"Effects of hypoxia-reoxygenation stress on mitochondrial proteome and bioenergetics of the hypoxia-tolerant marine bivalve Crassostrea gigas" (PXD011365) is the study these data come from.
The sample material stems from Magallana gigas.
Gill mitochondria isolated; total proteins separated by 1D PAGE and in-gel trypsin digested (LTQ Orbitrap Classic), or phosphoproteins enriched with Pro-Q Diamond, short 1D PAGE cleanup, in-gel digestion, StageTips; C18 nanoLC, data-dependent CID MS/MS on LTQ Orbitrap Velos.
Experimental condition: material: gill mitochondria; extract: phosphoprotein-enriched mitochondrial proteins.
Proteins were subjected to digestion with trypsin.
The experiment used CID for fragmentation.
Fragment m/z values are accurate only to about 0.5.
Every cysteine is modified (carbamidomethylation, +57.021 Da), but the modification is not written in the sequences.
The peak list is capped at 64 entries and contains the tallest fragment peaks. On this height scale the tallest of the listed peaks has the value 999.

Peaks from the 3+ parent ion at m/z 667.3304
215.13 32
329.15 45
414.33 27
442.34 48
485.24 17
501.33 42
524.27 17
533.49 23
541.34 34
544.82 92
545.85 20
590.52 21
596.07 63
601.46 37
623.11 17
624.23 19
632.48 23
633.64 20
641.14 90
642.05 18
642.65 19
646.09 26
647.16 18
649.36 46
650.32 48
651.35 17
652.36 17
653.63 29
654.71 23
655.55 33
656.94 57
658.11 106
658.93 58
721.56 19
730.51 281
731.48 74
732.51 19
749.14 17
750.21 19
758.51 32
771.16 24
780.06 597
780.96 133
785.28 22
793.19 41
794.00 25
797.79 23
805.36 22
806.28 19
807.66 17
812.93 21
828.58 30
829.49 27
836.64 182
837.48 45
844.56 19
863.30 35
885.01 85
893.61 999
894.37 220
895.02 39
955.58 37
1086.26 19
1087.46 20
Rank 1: TLNIVEELSNDHSEIMR
Conf.: 90%
Mods: none | Elemental formula: C83H138N24O31S | Monoisotopic mass: 1998.9681 Da | Intensity explained: 55% | Bond coverage: 7 of 16 | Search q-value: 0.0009 | Measured neutral mass: 1998.969 Da
Matched peaks: 215.13 = b2, 329.15 = b3, 442.34 = b4, 501.33 = y8++, 541.34 = b5, 544.82 = y9++, 601.46 = y10++, 730.51 = y12++, 780.06 = y13++, 836.64 = y14++, 893.61 = y15++